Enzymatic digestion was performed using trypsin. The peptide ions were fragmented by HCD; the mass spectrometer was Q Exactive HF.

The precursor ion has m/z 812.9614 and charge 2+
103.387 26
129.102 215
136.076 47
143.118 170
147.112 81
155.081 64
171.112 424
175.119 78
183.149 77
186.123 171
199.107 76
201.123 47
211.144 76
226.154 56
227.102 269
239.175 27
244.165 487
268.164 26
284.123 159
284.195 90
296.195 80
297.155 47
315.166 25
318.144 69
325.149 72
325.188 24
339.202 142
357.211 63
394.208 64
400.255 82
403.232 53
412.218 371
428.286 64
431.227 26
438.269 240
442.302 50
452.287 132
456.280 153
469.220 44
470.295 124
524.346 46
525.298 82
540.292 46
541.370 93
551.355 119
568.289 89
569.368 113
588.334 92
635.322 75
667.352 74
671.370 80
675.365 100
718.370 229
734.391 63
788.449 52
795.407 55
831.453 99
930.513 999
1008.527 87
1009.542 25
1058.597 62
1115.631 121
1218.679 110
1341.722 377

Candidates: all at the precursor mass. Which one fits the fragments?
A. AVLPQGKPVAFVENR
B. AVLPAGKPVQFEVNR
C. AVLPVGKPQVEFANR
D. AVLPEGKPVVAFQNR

Option D.

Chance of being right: 99%
Marked peaks: 930.513 y8, 171.112 b2, 1341.722 y12, 412.218 int(PEGK), 143.118 a2, 284.123 int(PEG), 339.202 b7-H2O²⁺, 1115.631 y10, 284.195 b3, 296.195 int(PVV), 671.370 y12²⁺, 175.119 y1, 635.322 y5, 734.391 y6, 1058.597 y9, 297.155 int(EGK-H2O), 315.166 int(EGK)